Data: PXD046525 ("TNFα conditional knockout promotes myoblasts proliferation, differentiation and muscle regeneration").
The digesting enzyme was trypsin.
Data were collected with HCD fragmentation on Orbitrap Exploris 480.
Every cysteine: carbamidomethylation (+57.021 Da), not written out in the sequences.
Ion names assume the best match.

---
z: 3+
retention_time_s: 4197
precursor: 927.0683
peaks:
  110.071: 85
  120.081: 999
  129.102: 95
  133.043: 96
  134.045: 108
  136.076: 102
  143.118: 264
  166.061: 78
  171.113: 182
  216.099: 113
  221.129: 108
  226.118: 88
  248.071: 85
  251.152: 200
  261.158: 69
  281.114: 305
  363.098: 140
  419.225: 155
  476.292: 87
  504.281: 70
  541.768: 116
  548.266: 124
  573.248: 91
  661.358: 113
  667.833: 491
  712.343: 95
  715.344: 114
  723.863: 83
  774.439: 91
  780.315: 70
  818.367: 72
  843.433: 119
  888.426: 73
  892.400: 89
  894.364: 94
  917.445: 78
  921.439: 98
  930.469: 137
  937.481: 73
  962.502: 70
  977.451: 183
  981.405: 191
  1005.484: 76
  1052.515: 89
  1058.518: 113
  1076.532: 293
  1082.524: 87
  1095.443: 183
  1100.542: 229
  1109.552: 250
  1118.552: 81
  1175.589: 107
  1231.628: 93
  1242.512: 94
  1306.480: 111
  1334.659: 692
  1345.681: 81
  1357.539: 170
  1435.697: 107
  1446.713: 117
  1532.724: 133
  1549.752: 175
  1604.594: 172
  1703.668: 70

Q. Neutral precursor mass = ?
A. Subtract 1.00728 from the m/z and multiply the result by 3: 2778.183 Da.

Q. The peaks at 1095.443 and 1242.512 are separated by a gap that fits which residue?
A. The gap amounts to 147.069; the matching residue is phenylalanine (F) at residue mass 147.068.

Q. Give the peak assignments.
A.
* 134.045 = y_1 +D
* 281.114 = y_2 +F
* 780.315 = y_7
* 894.364 = y_8 +N
* 981.405 = y_9 +S
* 1095.443 = y_10 +N
* 1242.512 = y_11 +F
* 1357.539 = y_12 +D
* 1604.594 = y_14 +SC
* 1703.668 = y_15 +V
* 171.113 = b_2 +GI
* 504.281 = b_5 +LGY
* 977.451 = b_9
* 1076.532 = b_10 +V
* 1175.589 = b_11 +V
* 1058.518 = b_10-H2O
* 143.118 = a_2
* 476.292 = a_5
* 248.071 = internal SC
* 363.098 = internal SCD
* 110.071 = imm H
* 120.081 = imm F
* 133.043 = imm C(cam)
* 136.076 = imm Y

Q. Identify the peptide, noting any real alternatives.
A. GILGYTEDQVVSCDFNSNSHSSTFD (prob. 99%)

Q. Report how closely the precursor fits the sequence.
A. The expected m/z is 927.0644, making the error +4.2 ppm.